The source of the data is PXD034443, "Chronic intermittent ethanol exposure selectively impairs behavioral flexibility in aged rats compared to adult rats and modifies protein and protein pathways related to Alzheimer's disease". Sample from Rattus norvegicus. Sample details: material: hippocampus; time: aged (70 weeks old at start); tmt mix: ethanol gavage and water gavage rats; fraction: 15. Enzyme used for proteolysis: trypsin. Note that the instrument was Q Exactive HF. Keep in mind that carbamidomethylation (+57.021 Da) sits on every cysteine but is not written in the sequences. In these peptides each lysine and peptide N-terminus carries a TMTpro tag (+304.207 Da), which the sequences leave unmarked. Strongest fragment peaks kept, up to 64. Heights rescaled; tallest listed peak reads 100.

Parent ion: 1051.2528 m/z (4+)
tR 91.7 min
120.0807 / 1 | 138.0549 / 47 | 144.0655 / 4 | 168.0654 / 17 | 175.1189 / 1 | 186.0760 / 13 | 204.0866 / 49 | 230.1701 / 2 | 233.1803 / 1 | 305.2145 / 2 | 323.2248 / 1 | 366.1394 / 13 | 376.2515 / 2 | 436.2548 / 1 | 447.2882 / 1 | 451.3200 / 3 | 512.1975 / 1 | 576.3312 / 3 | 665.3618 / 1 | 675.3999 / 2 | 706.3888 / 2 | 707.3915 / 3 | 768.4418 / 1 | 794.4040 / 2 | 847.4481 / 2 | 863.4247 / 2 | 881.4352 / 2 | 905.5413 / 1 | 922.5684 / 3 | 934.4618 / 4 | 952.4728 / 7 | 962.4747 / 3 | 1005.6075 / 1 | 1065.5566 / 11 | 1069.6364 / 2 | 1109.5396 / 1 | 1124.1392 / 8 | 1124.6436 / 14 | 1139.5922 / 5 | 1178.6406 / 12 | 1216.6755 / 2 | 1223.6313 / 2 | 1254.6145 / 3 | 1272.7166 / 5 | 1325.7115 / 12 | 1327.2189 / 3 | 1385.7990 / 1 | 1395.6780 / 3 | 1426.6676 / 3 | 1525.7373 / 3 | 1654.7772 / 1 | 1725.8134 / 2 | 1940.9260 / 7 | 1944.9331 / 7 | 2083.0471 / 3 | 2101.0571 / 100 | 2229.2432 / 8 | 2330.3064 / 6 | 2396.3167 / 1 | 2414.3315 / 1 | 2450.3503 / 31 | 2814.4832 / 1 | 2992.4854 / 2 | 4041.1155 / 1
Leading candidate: MTQESALIFPFLNK, glycosylated (about 1955 Da of glycan, composition uncertain) (90%)
Measured neutral mass: 4200.982 Da
Peak assignments: y1+ (451.3200), y5+ (922.5684), y6+ (1069.6364), b1+ (436.2548), b3+ (665.3618), b4+ (794.4040), b5+ (881.4352), b6+ (952.4728), b7+ (1065.5566), b8+ (1178.6406), b9+ (1325.7115), y5-NH3+ (905.5413), b5-H2O+ (863.4247), b6-H2O+ (934.4618), ox HexNAc fragment (138.0549), ox HexNAc fragment (144.0655), ox HexNAc-2H2O (168.0654), ox HexNAc-H2O (186.0760), ox HexNAc (204.0866), ox HexHexNAc (366.1394), Y0++ (1124.1392), Y2++ (1327.2189), Y1+ (2450.3503), imm. F (120.0807), intact tag (305.2145), Y0++ isotope (1124.6436)